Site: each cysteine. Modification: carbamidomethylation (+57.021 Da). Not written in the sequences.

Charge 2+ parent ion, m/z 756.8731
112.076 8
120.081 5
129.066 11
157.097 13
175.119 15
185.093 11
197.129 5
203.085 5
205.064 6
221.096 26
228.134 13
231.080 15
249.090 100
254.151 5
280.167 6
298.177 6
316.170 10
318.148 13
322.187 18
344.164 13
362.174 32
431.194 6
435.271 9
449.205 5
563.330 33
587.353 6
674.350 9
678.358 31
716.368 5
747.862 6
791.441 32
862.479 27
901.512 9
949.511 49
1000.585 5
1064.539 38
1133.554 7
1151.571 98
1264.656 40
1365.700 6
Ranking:
* M(+15.99)TLSDSALDQIFR 99%
Modified residues: oxidation on M1
Chemical formula: C64H105N17O23S
Calculated mass: 1511.7290 Da
Precursor error: +1.8 ppm
Share of listed intensity explained: 84%
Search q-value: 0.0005
Organism: Burkholderia thailandensis
Neutral mass: 1511.732 Da
What each peak is:
- 175.119: y1
- 322.187: y2
- 435.271: y3
- 563.330: y4
- 678.358: y5
- 791.441: y6
- 862.479: y7
- 949.511: y8
- 1064.539: y9
- 1151.571: y10
- 1264.656: y11
- 1365.700: y12
- 249.090: b2
- 362.174: b3
- 449.205: b4
- 1133.554: y10-H2O
- 674.350: y12-H2O 2+
- 185.093: b2-CH4SO
- 231.080: b2-H2O
- 298.177: b3-CH4SO
- 344.164: b3-H2O
- 431.194: b4-H2O
- 221.096: a2
- 747.862: p-H2O 2+
- 120.081: F immonium

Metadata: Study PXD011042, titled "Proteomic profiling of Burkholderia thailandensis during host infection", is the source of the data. Species listed for the study: Homo sapiens and Burkholderia thailandensis. Sample conditions: extract: total lysate (input); fraction: gel band 9. For digestion, trypsin was used. Note that the instrument was Q Exactive.